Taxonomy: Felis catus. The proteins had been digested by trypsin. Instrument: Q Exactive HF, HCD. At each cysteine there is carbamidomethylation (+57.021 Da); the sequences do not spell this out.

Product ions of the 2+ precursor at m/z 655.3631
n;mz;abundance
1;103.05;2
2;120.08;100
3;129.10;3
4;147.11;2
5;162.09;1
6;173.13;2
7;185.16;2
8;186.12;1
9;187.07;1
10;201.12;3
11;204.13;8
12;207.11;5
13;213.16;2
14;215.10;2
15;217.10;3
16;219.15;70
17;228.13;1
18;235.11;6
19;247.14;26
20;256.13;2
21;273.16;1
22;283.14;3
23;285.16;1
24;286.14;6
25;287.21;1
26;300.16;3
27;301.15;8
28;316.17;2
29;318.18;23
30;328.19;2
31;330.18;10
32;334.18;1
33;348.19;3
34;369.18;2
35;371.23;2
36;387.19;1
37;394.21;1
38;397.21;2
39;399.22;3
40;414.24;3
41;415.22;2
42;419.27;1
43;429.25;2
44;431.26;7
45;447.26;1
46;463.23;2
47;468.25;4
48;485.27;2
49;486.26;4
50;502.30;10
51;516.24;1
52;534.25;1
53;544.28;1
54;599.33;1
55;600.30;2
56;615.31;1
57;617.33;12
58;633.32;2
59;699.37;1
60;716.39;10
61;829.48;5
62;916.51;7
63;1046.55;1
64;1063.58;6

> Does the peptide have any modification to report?
None to report.

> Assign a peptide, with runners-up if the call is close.
FVFSLVDAINGK (99%)

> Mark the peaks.
120.08 = imm F; 129.10 = y1-H2O; 147.11 = y1; 173.13 = int SL-CO; 185.16 = int LV-CO; 186.12 = y2-H2O; 187.07 = int DA; 201.12 = int SL; 204.13 = y2; 207.11 = int FS-CO; 213.16 = int LV; 215.10 = int VD; 217.10 = int FS-H2O; 219.15 = a2; 228.13 = int IN; 235.11 = int FS; 247.14 = b2; 285.16 = int ING; 286.14 = int VDA; 300.16 = y6-H2O++; 301.15 = y3-NH3; 316.17 = int VFS-H2O; 318.18 = y3; 328.19 = int LVD; 330.18 = int FSL-H2O; 334.18 = int VFS; 348.19 = int FSL; 394.21 = b3; 399.22 = int LVDA; 415.22 = int SLVD; 431.26 = y4; 447.26 = int VFSL; 463.23 = b4-H2O; 485.27 = y5-NH3; 502.30 = y5; 600.30 = y6-NH3; 617.33 = y6; 699.37 = y7-NH3; 716.39 = y7; 829.48 = y8; 916.51 = y9; 1046.55 = y10-NH3; 1063.58 = y10

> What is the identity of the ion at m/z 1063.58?
The ion y10 accounts for m/z 1063.58: the last 10 residues (FSLVDAINGK), charge 1+.

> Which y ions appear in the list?
y1, y2, y3, y4, y5, y6, y7, y8, y9 and y10.

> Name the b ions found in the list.
b2 and b3.